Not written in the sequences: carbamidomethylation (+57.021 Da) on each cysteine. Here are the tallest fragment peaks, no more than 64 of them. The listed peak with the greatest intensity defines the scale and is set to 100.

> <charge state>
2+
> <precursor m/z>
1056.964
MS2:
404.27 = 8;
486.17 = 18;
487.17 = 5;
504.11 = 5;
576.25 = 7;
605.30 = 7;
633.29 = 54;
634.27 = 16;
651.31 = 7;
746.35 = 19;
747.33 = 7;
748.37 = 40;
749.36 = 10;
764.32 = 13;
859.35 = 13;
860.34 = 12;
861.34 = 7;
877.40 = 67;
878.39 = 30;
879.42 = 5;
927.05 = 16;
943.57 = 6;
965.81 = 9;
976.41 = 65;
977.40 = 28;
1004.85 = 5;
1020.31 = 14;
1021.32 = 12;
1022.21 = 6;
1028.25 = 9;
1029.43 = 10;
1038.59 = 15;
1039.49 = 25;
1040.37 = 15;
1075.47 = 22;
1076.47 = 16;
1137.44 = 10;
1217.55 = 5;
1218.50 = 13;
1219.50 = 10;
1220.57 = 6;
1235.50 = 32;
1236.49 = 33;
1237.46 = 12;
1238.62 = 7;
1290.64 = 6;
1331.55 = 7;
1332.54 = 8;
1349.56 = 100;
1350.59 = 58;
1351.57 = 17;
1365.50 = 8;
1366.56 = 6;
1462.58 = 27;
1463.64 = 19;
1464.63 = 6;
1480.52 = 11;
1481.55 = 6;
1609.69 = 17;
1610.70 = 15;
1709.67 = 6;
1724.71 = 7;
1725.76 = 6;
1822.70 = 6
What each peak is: {"y4": 404.27, "b5-H2O": 486.17, "b5-H2O isotope": 487.17, "b5": 504.11, "y6": 576.25, "y7": 633.29, "y7 isotope": 634.27, "b6": 651.31, "b7-H2O": 746.35, "b7-H2O isotope": 747.33, "y8": 748.37, "y8 isotope": 749.36, "b7": 764.32, "y9-H2O": 859.35, "y9": 877.40, "y18 2+": 927.05, "y10": 976.41, "y10 isotope": 977.40, "b9-H2O": 1020.31, "y11": 1075.47, "y11 isotope": 1076.47, "b10": 1137.44, "y12-H2O": 1217.55, "b11-H2O or y12-NH3": 1218.50, "y12": 1235.50, "b11": 1236.49, "b11 isotope": 1237.46, "y13-H2O": 1331.55, "y13-NH3": 1332.54, "y13": 1349.56, "y13 isotope": 1350.59, "b12": 1365.50, "b12 isotope": 1366.56, "y14 or b13-H2O": 1462.58, "b13": 1480.52, "b13 isotope": 1481.55, "y15": 1609.69, "y15 isotope": 1610.70, "b16": 1709.67, "y16": 1724.71, "y16 isotope": 1725.76, "b17": 1822.70}
Putative peptide: EMGADFINCVVEN[+0.9840]GGDLGSK [confident, 99%]
Modifications: deamidation on N13; Elemental formula: C87H137N23O34S2; Calculated mass: 2111.9140 Da; Intensity explained: 78%; Bonds covered: 14 of 19; Source protein: Pyruvate kinase (CGI_10003671, K1PJ46); Residues: 120-139; Organism: Magallana gigas; Precursor neutral mass: 2111.913 Da

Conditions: Organism: Magallana gigas. The sample: material: gill mitochondria; extract: phosphoprotein-enriched mitochondrial proteins. For digestion, trypsin was used. The fragment scans are low resolution (about ±0.5 m/z).